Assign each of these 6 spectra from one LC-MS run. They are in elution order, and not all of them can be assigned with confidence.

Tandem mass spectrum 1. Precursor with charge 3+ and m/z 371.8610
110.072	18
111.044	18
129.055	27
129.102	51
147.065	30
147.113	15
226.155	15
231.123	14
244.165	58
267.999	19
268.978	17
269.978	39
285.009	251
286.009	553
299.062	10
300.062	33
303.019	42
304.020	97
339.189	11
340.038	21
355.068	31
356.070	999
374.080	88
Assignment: VKHASM[Oxidation]AEPK - 0.60
Peaks accounted for: H immonium 110.072; y1-H2O 129.102; y1 147.113; y2-H2O 226.155; y2 244.165

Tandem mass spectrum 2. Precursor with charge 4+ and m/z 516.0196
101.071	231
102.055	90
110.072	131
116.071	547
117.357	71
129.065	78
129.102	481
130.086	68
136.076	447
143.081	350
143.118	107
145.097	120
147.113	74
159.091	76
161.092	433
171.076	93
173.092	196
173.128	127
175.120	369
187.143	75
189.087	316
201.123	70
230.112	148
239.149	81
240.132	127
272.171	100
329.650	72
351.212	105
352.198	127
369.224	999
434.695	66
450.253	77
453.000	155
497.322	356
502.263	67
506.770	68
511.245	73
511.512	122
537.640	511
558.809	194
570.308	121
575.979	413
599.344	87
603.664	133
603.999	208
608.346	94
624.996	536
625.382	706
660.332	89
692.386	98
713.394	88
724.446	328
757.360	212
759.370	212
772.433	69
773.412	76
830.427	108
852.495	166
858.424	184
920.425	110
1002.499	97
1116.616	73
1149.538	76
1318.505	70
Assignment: STM[Oxidation]DARPAVYTQVQKPPR - 0.99
Peaks accounted for: Q immonium 101.071; Y immonium 136.076; a2 161.092; b2-H2O 171.076; y1 175.120; b2 189.087; internal-TQ 230.112; y2 272.171; y3-H2O 351.212; y3-NH3 352.198; y3 369.224; y4 497.322; precursor-H2O++++ 511.512; y14+++ 537.640; y9++ 558.809; y15+++ 575.979; y10-H2O++ 599.344; y10++ 608.346; y16+++ 624.996; y5 625.382; internal-PAVYTQ 660.332; y12++ 692.386; y6 724.446; y7 852.495; y9 1116.616

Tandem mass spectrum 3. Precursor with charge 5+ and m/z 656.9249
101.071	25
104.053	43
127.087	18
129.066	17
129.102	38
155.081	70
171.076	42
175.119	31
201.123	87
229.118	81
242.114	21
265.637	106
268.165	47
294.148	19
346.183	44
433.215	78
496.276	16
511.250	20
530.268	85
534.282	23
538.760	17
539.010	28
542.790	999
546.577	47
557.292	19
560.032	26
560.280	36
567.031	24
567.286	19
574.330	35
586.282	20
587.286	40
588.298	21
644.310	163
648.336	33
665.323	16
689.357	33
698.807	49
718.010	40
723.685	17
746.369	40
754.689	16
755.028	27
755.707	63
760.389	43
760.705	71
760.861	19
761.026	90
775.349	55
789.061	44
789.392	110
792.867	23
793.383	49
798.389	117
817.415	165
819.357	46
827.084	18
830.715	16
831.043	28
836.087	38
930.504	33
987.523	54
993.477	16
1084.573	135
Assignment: GAPPAREPELSHSGSERPEHTGLLMGGPSGGGR - 0.90
Peaks accounted for: a2 101.071; M immonium 104.053; b2 129.066; y1 175.119; internal-GPS 242.114; y6++ 265.637; y7++ 294.148; y4 346.183; y5 433.215; y6 530.268; y17+++ 560.280; y7 587.286; y8 644.310; b13++ 665.323; y23+++ 755.028; y9 775.349; b16-H2O++ 792.867; b23+++ 798.389; b24+++ 836.087

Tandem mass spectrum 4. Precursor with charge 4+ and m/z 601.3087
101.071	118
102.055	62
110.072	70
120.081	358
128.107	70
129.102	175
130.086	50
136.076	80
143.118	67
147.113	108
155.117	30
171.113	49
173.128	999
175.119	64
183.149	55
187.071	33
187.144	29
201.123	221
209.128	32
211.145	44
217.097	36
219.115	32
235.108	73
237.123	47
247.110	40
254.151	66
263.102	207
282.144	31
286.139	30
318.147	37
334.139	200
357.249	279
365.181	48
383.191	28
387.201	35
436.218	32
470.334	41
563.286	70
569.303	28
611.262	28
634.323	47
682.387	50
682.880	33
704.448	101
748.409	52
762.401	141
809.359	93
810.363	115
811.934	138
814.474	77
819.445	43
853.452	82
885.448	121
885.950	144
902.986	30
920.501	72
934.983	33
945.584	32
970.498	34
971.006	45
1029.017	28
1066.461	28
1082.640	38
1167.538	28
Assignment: TVFDAVM[Oxidation]VC[Carbamidomethyl]SGHHIQPHLPLK - 0.99
Peaks accounted for: Q immonium 101.071; H immonium 110.072; F immonium 120.081; y1-H2O 129.102; y1-NH3 130.086; internal-AV-CO 143.118; y1 147.113; internal-AV 171.113; a2 173.128; internal-LP-CO 183.149; internal-DA 187.071; b2 201.123; internal-LP 211.145; internal-VM[Oxidation]-CO 219.115; internal-FD-CO 235.108; internal-VM[Oxidation] 247.110; internal-FD 263.102; internal-DAV 286.139; internal-AVM[Oxidation] 318.147; internal-FDA 334.139; y3 357.249; y4 470.334; y12++ 682.387; y6 704.448; y13++ 762.401; y14++ 811.934; y15-CH4SO++ 853.452; y15++ 885.448; y15++ isotope 885.950; y16-CH4SO++ 902.986; y16++ 934.983; y8 945.584; y17++ 970.498; y17++ isotope 971.006; y9 1082.640

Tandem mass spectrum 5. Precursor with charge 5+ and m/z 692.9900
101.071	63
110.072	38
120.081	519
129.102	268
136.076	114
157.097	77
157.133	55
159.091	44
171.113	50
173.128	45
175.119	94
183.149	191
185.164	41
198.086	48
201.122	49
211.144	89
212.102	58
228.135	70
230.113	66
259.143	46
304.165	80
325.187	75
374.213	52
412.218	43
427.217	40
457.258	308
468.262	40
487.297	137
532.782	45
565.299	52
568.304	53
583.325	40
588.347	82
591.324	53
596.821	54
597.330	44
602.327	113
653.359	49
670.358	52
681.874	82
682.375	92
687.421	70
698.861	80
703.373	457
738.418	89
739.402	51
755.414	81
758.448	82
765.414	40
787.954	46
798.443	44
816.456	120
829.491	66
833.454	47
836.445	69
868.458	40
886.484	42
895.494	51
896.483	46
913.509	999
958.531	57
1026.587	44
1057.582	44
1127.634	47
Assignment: GVFPPQLEKPTMAVIGLVQSLGATIPITDLQAR - 0.90
Peaks accounted for: Q immonium 101.071; F immonium 120.081; a2 129.102; b2 157.097; internal-AV 171.113; internal-SL-CO 173.128; y1 175.119; internal-IP-CO 183.149; internal-SL 201.122; internal-IP 211.144; internal-GAT-H2O 212.102; internal-VQ 228.135; internal-GAT 230.113; b3 304.165; y3 374.213; internal-PITD 427.217; y8++ 457.258; y4 487.297; internal-PPQLE 565.299; y11-NH3++ 591.324; y5 602.327; b13++ 698.861; y6 703.373; y7-H2O 798.443; y7 816.456; b16++ 833.454; b8 868.458; y8-H2O 895.494; y8-NH3 896.483; y8 913.509; y9 1026.587; y10 1127.634

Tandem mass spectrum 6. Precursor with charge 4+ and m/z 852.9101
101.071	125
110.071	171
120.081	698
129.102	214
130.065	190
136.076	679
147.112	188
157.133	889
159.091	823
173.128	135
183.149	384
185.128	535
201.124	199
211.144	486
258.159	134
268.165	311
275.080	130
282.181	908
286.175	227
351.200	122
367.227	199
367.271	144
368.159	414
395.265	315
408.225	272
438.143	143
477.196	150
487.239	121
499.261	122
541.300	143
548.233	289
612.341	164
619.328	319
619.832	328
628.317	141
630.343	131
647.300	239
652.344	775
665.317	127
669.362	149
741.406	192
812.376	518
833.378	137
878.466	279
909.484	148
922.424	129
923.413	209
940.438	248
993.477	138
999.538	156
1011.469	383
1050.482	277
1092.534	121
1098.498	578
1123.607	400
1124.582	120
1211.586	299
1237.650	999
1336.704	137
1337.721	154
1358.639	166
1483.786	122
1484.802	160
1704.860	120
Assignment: AITVSSALQAGVVWVNC[Carbamidomethyl]YMM[Oxidation]LSAQC[Carbamidomethyl]PFGGFK - 0.55; alternatively AITVSSALQAGVVWVNC[Carbamidomethyl]YM[Oxidation]MLSAQC[Carbamidomethyl]PFGGFK - 0.35
Peaks accounted for, taking the likeliest candidate: Q immonium 101.071; F immonium 120.081; y1-H2O 129.102; Y immonium 136.076; y1 147.112; a2 157.133; W immonium 159.091; internal-TV-CO 173.128; b2 185.128; internal-TV 201.124; b3-H2O 268.165; internal-NC[Carbamidomethyl] 275.080; b3 286.175; y3 351.200; y4 408.225; internal-NC[Carbamidomethyl]Y 438.143; b6-H2O 541.300; b7-H2O 612.341; b7 630.343; y6 652.344; y7 812.376; y8-NH3 923.413; y8 940.438; b11 999.538; y9 1011.469; y10 1098.498; y11 1211.586
Further peaks fit a co-eluting peptide: ETTYAVWAAGIPLALFGYFVPYVHLMNHVK (4+, m/z 852.70): b6 665.317; y6 741.406; y7 878.466; b8 922.424; b10 1050.482; y10 1237.650; y12 1483.786

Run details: In terms of species, the sample is from Mus musculus. Sample details: genotype: wild type; material: lung; extract: integral membrane fraction (carbonate-extracted); time: adult. The proteins had been digested by trypsin.